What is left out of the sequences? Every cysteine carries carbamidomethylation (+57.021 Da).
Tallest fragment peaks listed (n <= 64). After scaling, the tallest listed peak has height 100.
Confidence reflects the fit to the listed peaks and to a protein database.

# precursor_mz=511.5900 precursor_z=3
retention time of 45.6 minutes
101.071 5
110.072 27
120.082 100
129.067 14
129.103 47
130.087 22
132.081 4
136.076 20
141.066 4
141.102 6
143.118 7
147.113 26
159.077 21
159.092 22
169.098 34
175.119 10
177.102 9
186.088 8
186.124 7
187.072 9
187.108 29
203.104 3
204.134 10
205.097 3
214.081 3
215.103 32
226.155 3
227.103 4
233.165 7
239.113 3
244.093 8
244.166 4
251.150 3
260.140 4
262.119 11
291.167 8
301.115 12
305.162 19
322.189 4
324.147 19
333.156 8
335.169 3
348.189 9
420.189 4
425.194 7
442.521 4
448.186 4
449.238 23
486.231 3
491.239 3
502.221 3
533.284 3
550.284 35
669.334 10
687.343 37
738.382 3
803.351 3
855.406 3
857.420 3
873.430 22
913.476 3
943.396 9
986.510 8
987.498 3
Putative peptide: VDAGGFIWHTTGSGK
Certainty: secure
PTMs: none
Precursor error: +4.1 ppm
Explained intensity: 78%
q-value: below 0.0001
Observed mass: 1531.748 Da
Order not fixed by the main ion series: V1-D2, A3-F6
Fragment assignments: int. AG-CO 101.07, imm(H) 110.07, imm(F) 120.08, int. AG 129.07, y1-H2O 129.10, y1-NH3 130.09, int. TG-H2O 141.07, y1 147.11, int. TG 159.08, imm(W) 159.09, int. GF-CO 177.10, int. AGG 186.09, y2-H2O 186.12, int. DA 187.07, a2 187.11, int. TT 203.10, y2 204.13, int. GF 205.10, b2 215.10, int. HT 239.11, int. DAG 244.09, int. GGF 262.12, y3 291.17, int. DAGG 301.12, int. WH 324.15, int. AGGF 333.16, y7-H2O^2+ 335.17, y4 348.19, int. WHT 425.19, y5 449.24, y6 550.28, y7-H2O 669.33, y7 687.34, y8-H2O 855.41, y8 873.43, y9 986.51

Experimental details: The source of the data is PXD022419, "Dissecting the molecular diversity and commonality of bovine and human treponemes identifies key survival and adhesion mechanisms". Experimental condition: material: cell pellet. The protease used was trypsin. Instrument: Q Exactive.